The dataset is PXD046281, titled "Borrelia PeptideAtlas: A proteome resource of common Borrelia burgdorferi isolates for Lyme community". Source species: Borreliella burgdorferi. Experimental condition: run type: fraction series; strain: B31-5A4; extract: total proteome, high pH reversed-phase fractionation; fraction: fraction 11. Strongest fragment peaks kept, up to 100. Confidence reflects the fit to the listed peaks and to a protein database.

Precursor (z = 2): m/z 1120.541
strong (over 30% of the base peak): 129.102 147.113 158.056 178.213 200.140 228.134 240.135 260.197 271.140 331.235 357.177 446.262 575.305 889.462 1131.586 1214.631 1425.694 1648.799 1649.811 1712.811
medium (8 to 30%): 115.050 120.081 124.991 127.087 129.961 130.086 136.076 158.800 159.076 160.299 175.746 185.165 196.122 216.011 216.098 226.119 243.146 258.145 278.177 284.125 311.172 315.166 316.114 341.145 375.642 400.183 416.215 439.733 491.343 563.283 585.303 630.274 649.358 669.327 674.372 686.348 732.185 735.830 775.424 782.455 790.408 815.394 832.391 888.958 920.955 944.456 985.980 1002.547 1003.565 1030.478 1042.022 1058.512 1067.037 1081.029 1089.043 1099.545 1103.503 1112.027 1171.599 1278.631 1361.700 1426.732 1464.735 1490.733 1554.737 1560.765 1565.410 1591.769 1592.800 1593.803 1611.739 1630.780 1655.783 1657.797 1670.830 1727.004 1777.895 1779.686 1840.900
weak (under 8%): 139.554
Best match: (ac)-N(deam)IEKGTEFM(ox)EINTVEDAIK (firm, 99%)
Modifications: acetylation on the N-terminus, deamidation on N1 and oxidation on M9
Formula: C96H154N22O37S
Matched intensity: 48%
Neutral mass: 2239.067 Da
Ion assignments: y8 at 889.462; y15-CH4SO isotope at 1649.811; y15 at 1712.811; y1-H2O at 129.102; y5 at 575.305; y15-CH4SO at 1648.799; y4 at 446.262; y1 at 147.113; y3 at 331.235; y12 at 1425.694; y2 at 260.197; y10 at 1131.586; EIN internal at 357.177; y11-CH4SO at 1214.631; precursor-NH3^2+ at 1112.027; y9 at 1002.547; y12-CH4SO at 1361.700; y7 at 775.424; y16^2+ at 920.955; y11 at 1278.631; EDA internal at 316.114; y6 at 674.372; y1-NH3 at 130.086; y16-CH4SO^2+ at 888.958; y13 at 1554.737; y14-CH4SO at 1591.769; y14 at 1655.783; y13-CH4SO at 1490.733; y16 at 1840.900; EKGT internal at 416.215; y18^2+ at 1042.022; imm(F) at 120.081; y9 isotope at 1003.565; EKG internal at 315.166